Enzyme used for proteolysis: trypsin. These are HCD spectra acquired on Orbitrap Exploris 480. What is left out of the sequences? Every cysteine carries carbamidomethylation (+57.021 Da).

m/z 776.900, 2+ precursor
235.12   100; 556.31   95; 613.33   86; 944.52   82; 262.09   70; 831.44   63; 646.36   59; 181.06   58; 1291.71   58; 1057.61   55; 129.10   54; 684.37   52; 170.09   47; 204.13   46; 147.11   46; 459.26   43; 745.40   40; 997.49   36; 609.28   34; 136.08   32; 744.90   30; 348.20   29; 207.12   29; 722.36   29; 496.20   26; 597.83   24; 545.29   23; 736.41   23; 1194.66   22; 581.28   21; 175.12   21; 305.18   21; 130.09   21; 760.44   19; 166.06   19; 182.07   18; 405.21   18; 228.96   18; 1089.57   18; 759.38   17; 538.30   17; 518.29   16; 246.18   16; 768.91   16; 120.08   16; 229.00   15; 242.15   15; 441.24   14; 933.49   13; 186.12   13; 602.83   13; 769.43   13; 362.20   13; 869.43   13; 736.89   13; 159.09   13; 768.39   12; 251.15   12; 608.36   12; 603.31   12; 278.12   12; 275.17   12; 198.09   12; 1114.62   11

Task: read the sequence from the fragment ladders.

The precursor ion (m/z 776.900, charge 2+) has a neutral mass of 1551.785 Da.

y ions: C-terminus first, starting mass water plus a proton (19.018):
y1 147.11: +128.09 = K
y2 204.13: +57.02 = G
y3 305.18: +101.05 = T
y4 362.20: +57.02 = G
y5 459.26: +97.06 = P
y6 556.31: +97.05 = P
y7 613.33: +57.02 = G
y8 684.37: +71.04 = A
y9 831.44: +147.07 = F
y10 944.52: +113.08 = L/I
y11 1057.61: +113.09 = L/I
y12 1194.66: +137.05 = H
y13 1291.71: +97.05 = P
Subtracting the last y ion from MH+: 261.08 = a mass that would fit C(+57.02) + T, or M(+15.99) + N

b series | from N-terminus | start H+ (1.007):
b2 262.09: +261.08 = a mass that would fit C(+57.02) + T, or M(+15.99) + N
b4 496.20: +234.11 = a mass that would fit A + Y, or F + S, or H + P
b5 609.28: +113.08 = L/I
b6 722.36: +113.08 = L/I
b7 869.43: +147.07 = F
b(n) 997.49: +128.06 = a mass that would fit Q, or A + G

These singly charged ions give only part of the sequence: (261.08 Da)PHLLFAGPPGTGK. L stands for leucine or isoleucine, which have the same mass.

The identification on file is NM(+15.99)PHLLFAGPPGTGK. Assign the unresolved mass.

NM(+15.99) weighs 261.078, for the gap of 261.08.
The peptide's calculated mass is 1551.787 Da.

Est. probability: 0.99
Marked peaks:
  235.12 internal PH
  556.31 y6
  613.33 y7
  944.52 y10
  262.09 b2
  831.44 y9
  646.36 y13++
  1291.71 y13
  1057.61 y11
  129.10 y1-H2O
  684.37 y8
  204.13 y2
  147.11 y1
  459.26 y5
  745.40 parent-CH4SO++ 13C
  997.49 b9
  609.28 b5
  744.90 parent-CH4SO++
  348.20 internal PHL
  207.12 internal PH-CO
  722.36 b6
  496.20 b4
  597.83 y12++
  545.29 b5-CH4SO
  1194.66 y12
  581.28 a5
  305.18 y3
  130.09 y1-NH3
  538.30 y6-H2O
  120.08 immonium F
  441.24 y5-H2O
  933.49 b9-CH4SO
  186.12 y2-H2O
  362.20 y4
  869.43 b7
  768.39 parent-NH3++
  251.15 internal HL
  608.36 internal PHLLF
  198.09 b2-CH4SO